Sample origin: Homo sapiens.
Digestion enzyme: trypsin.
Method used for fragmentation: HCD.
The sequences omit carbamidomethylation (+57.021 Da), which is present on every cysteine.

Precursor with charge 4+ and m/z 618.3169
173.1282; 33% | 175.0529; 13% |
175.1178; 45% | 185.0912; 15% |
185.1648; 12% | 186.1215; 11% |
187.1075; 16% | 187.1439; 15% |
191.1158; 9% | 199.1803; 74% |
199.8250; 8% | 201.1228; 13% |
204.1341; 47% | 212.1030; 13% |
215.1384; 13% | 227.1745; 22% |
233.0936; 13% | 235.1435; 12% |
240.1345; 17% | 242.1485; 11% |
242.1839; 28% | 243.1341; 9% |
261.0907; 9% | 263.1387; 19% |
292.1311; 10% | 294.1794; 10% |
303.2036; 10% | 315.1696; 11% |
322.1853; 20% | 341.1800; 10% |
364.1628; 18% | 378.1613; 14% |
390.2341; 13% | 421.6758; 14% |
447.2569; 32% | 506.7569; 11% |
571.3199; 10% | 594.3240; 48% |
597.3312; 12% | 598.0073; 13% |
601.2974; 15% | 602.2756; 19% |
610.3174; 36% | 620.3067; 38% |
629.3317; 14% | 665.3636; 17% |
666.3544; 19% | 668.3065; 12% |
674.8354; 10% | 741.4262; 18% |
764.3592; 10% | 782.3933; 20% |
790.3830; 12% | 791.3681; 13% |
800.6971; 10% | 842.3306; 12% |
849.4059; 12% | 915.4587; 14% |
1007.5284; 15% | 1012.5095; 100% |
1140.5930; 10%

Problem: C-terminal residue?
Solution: Lysine, i.e. K.

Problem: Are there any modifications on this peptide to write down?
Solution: Yes. Mods: carbamylation on the N-terminus.

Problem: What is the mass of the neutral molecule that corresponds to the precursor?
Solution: Applying (m/z − 1.00728) × 4 yields 2469.238 Da.

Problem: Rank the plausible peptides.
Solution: (carb)-MEKGEHSIVYLKPSYAFGSVGK
Estimated confidence: confident

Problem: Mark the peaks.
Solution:
204.1341: y2
303.2036: y3
390.2341: y4
447.2569: y5
594.3240: y6
665.3636: y7
915.4587: y9
1012.5095: y10
506.7569: y10^2+
1140.5930: y11
175.0529: b1
378.1613: b6^2+
421.6758: b7^2+
186.1215: y2-H2O
187.1075: y2-NH3
292.1311: internal FGS

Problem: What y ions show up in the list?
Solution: y2, y3, y4, y5, y6, y7, y9, y10 and y11.

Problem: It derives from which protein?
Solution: Peptidyl-prolyl cis-trans isomerase FKBP4 (FKBP4, Q02790), residues 211 to 232.